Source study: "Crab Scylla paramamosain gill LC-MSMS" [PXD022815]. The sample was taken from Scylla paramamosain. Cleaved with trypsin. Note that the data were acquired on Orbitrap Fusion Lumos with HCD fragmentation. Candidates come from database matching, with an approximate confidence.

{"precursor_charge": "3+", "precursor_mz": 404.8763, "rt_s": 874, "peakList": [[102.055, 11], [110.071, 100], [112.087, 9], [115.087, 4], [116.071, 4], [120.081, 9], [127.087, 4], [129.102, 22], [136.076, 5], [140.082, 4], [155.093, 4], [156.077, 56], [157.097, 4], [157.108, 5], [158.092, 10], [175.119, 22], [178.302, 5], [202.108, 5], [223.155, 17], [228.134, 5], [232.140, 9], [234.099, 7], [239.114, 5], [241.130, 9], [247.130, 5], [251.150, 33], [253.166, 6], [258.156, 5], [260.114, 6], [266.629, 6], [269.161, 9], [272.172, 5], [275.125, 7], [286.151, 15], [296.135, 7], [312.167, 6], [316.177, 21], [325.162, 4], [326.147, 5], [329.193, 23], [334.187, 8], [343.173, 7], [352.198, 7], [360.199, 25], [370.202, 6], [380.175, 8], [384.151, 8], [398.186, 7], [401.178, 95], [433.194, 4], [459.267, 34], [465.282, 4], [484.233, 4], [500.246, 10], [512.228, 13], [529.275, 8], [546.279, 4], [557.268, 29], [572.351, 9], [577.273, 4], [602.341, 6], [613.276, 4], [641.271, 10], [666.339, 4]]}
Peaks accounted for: y1 (175.12), y2 (232.14), y3 (360.20), y4 (459.27), y5 (572.35), b2 (251.15), b3 (398.19), b4 (512.23), b5 (641.27), y1-H2O (157.11), y1-NH3 (158.09), y3-NH3 (343.17), y9-H2O(2+) (529.28), b3-CH4SO (334.19), b3-H2O (380.18), b5-CH4SO (577.27), a2 (223.16), a4 (484.23), a5 (613.28), immonium E (102.06), immonium H (110.07), immonium R-NH3 (112.09)
Assignment: HLM(+15.99)NELVQGR, 0.99
Chemical formula: C50H85N17O16S | Share of listed intensity explained: 44% | Bonds covered: 8 of 9 | Source protein: Cryptocyanin (O3P69_003807, A0AAW0UFM7) | Precursor neutral mass: 1211.607 Da